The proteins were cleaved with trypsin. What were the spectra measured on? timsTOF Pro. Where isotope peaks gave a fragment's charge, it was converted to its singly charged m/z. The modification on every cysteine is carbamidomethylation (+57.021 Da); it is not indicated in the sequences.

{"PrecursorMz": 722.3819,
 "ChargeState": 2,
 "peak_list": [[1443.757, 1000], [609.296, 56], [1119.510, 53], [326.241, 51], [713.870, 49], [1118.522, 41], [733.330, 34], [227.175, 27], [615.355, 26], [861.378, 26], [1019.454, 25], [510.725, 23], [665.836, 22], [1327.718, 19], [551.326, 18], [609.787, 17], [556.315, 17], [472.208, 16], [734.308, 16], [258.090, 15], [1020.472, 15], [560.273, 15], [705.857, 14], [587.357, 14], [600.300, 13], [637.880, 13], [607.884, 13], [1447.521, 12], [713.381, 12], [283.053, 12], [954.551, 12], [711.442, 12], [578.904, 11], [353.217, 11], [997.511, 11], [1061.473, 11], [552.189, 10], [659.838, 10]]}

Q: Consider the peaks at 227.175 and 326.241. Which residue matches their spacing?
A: Gap of 99.066 observed, consistent with residue mass 99.068 for valine (V).

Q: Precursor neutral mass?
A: Neutral mass: 1442.749 Da; formula: (m/z − 1.00728) × 2.

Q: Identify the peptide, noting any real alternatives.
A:
* LLVVSAQFNHCR (confident, 99%)

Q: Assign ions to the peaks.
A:
472.21,y3+
733.33,y5+
861.38,y6+
1019.45,y8+
1118.52,y9+
609.30,y10++
665.84,y11++
227.18,b2+
326.24,b3+
711.44,b7+
600.30,y10-H2O++
954.55,b9-H2O+
713.38,parent-H2O++
713.87,parent-NH3++
1443.76,parent+